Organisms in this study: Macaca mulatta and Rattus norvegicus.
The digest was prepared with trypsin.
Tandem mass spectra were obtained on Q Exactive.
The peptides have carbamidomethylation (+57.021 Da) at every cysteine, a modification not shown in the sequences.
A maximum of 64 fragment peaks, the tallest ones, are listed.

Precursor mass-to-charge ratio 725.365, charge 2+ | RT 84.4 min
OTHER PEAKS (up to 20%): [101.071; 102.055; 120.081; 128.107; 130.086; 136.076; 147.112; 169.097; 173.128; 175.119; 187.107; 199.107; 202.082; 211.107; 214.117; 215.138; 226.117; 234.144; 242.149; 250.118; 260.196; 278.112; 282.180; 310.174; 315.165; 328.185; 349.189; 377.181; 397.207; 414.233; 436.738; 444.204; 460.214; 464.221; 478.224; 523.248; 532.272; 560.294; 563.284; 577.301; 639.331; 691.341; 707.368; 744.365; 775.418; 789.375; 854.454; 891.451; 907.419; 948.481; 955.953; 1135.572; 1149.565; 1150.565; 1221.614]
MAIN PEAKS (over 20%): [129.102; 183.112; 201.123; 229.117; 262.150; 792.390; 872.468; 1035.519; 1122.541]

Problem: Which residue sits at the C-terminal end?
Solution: K = lysine.

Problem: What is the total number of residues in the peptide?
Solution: 15 amino acid residues.

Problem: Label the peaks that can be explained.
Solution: 147.112 y1, 349.189 y3, 563.284 y5, 691.341 y7, 792.390 y8, 891.451 y9, 948.481 y10, 1035.519 y11, 1122.541 y12, 1221.614 y13, 229.117 b2, 328.185 b3, 129.102 y1-H2O, 130.086 y1-NH3, 211.107 b2-H2O, 310.174 b3-H2O, 397.207 b4-H2O, 102.055 a1, 201.123 a2, 315.165 internal GVTG

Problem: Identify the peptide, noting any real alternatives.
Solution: EVVSSGVTGAVDMAK - confident, 99%

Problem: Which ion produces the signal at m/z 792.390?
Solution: The peak at m/z 792.390 is y8: the last 8 residues (TGAVDMAK), charge 1+.